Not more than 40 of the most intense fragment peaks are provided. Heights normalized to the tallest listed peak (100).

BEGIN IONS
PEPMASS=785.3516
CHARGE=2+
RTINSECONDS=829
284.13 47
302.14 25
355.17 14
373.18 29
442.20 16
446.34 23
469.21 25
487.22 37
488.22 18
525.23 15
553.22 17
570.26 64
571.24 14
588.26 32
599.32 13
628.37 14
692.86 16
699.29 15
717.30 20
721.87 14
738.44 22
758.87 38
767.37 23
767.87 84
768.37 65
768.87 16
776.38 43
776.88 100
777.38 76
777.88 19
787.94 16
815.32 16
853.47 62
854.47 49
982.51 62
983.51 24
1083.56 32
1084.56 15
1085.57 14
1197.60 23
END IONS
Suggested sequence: EGDANTEDYESVLK
ID confidence: 99%
Theoretical neutral mass: 1568.6842 Da
Explained intensity: 51%
Cleavages seen: 7 of 13
Protein: ULP1-interacting protein 4 (UIP4, Q08926)
Position in protein: 264-277
Species: Saccharomyces cerevisiae
Measured neutral mass: 1568.689 Da
Order not shown by the fragments: E1-D3, Y9-E10, S11-K14
Fragment matches: 570.26: b(6)-H2O+ | 853.47: y(7)+ | 982.51: y(8)+ | 284.13: b(3)-H2O+ | 776.38: precursor-H2O++ | 487.22: b(5)+ | 1083.56: y(9)+ | 588.26: b(6)+ | 373.18: b(4)+ | 302.14: b(3)+ | 469.21: b(5)-H2O+ | 983.51: y(8)+ 13C | 1197.60: y(10)+ | 446.34: y(4)+ | 738.44: y(6)+ | 717.30: b(7)+ | 815.32: b(8)-NH3+ | 699.29: b(7)-H2O+ | 1084.56: y(9)+ 13C | 355.17: b(4)-H2O+ | 599.32: y(10)++

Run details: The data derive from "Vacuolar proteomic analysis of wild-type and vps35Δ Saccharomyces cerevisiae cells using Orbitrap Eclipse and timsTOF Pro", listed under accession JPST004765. The biological material was derived from Saccharomyces cerevisiae. Sample conditions: strain: BY4741; material: isolated vacuoles; genotype: vps35 deletion; time: stationary phase. The enzyme used for digestion was trypsin. MS2 resolution: low (0.5 m/z tolerance).